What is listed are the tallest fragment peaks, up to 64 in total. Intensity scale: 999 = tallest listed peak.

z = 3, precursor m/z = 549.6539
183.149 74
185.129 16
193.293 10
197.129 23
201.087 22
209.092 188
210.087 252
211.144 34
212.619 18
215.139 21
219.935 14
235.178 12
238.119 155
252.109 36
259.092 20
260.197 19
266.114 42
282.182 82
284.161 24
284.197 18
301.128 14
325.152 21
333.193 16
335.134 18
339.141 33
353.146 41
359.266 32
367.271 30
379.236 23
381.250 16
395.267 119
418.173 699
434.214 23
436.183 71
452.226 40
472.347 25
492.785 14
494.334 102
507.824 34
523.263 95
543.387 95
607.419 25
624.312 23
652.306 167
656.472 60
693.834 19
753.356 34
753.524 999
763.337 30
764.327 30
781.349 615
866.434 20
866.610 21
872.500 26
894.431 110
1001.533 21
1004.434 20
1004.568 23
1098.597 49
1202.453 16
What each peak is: 183.149 int. IP-CO, 185.129 int. IA, 201.087 int. AE, 211.144 int. IP, 252.109 b2, 259.092 int. EE, 260.197 y2, 282.182 int. PIA, 284.197 int. AIV, 339.141 b3, 359.266 y3, 395.267 int. IPIA, 434.214 b4-H2O, 452.226 b4, 472.347 y4, 494.334 int. PIAIV, 523.263 b5, 543.387 y5, 607.419 int. PIAIVL, 624.312 a6, 652.306 b6, 656.472 y6, 753.356 a7, 753.524 y7, 763.337 b7-H2O, 764.327 b7-NH3, 781.349 b7, 866.434 a8, 866.610 y8, 894.431 b8
Putative peptide: HNSIAEEIPIAIVLK
Certainty: almost certain, 99%
Formula: C75H127N19O22
Bond coverage: 12 of 14
Source protein: DNA-directed RNA polymerase III subunit RPC2 (RET1, P22276)
Protein's organism: Saccharomyces cerevisiae

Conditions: The material is from Saccharomyces cerevisiae. Experimental condition: material: affinity pull-down eluate. Enzymatic digestion was performed using trypsin. Spectra were acquired on Orbitrap Fusion Lumos. Fragment m/z values are singly charged equivalents where a charge could be assigned, and as recorded otherwise.